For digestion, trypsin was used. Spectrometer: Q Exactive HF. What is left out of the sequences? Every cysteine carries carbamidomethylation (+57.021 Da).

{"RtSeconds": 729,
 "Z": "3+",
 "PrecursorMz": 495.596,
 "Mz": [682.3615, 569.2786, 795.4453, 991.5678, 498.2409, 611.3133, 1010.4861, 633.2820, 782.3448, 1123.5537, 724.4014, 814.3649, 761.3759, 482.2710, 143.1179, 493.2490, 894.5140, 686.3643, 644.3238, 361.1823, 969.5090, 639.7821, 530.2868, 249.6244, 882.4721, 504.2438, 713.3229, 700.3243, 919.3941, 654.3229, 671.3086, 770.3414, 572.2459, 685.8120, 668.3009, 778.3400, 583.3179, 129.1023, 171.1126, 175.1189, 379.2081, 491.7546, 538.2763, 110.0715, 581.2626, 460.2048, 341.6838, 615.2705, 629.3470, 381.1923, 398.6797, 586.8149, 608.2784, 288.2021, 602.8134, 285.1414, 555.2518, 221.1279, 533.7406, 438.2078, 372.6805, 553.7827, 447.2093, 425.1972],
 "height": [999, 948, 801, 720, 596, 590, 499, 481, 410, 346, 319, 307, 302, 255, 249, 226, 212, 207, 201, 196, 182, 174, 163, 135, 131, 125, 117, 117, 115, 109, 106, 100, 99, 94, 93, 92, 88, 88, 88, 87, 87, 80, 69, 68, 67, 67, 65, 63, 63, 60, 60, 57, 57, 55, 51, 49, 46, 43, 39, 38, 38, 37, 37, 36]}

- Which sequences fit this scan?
  RIPDELKEEAER, 0.99

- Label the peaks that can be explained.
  [(175.1189, "y1"), (372.6805, "y6-NH3^2+"), (381.1923, "y6^2+"), (482.2710, "b4"), (493.2490, "y8-H2O^2+"), (504.2438, "y4"), (583.3179, "a5"), (611.3133, "b5"), (615.2705, "y5-H2O"), (633.2820, "y5"), (724.4014, "b6"), (761.3759, "y6")]

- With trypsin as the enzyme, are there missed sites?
  n = 2; after R1 and K7.

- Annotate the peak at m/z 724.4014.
  That peak, m/z 724.4014, is b6: the first 6 residues (RIPDEL), charge 1+.

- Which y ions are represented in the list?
  y1, y4, y5 and y6.